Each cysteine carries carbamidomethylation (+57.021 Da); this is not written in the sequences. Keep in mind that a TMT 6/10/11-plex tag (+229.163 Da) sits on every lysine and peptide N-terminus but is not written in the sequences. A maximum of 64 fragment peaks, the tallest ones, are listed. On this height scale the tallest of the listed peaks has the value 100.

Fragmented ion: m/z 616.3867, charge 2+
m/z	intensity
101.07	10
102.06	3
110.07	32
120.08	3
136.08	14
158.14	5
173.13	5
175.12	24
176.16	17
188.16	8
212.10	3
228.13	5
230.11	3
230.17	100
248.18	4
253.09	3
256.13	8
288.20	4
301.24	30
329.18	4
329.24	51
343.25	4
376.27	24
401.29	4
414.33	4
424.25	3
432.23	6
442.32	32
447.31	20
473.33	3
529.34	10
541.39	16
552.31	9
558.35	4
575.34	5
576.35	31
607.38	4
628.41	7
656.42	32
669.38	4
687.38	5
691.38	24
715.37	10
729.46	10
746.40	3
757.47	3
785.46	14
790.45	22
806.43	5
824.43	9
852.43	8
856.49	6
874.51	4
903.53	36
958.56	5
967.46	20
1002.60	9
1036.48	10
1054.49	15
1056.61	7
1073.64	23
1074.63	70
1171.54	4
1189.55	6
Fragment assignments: 102.06 (E immonium), 230.17 (whole tag), 301.24 (a1), 329.24 (b1), 376.27 (y1), 414.33 (a2), 442.32 (b2), 447.31 (y2), 541.39 (b3), 558.35 (y3-H2O), 576.35 (y3), 607.38 (p-H2O++), 656.42 (b4), 691.38 (y4), 757.47 (a5), 785.46 (b5), 790.45 (y5), 856.49 (b6), 903.53 (y6)
Candidate: VLVDEAK [very strong, 99%]
PTMs: only the fixed ones
Theoretical neutral mass: 1230.7589 Da
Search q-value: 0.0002
Protein match: Protein phosphatase 1E (NEMVEDRAFT_v1g95978, A7RWJ9)
Location: 276-282
Protein's organism: Nematostella vectensis
Observed mass: 1230.759 Da
Order not shown by the fragments: none

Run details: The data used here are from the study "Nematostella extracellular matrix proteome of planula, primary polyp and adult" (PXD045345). The sample was taken from Nematostella vectensis. Enzyme: trypsin. Measured on Q Exactive.